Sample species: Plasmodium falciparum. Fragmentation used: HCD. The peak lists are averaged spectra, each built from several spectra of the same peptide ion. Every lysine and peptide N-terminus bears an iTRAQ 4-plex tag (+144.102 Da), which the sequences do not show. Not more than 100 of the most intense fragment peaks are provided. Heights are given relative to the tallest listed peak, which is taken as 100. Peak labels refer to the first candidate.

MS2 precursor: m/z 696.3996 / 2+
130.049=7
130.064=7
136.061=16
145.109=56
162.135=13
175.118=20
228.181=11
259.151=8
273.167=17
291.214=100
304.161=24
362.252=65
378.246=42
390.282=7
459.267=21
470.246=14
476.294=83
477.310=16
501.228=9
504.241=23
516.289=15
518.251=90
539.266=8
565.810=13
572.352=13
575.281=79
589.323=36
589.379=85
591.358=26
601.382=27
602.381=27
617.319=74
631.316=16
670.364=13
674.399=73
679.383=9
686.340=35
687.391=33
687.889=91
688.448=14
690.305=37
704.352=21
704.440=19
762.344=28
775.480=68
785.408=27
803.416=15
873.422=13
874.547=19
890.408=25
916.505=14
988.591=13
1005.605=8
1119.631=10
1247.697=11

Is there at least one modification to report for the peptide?
No modification to report.

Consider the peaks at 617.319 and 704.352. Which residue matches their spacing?
Peak-to-peak difference 87.033; matches serine (S), residue mass 87.032.

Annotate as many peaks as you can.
{"291.214": "y1", "362.252": "y2", "476.294": "y3", "589.379": "y4", "688.448": "y5", "775.480": "y6", "874.547": "y7", "988.591": "y8", "1119.631": "y9", "273.167": "b1", "518.251": "b3", "617.319": "b4", "704.352": "b5", "803.416": "b6", "916.505": "b7", "459.267": "y3-NH3", "572.352": "y4-NH3", "501.228": "b3-NH3", "686.340": "b5-H2O", "785.408": "b6-H2O", "589.323": "a4", "687.391": "p-H2O++", "687.889": "p-NH3++", "145.109": "tag ion"}

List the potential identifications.
- QMNVSVINAK, very high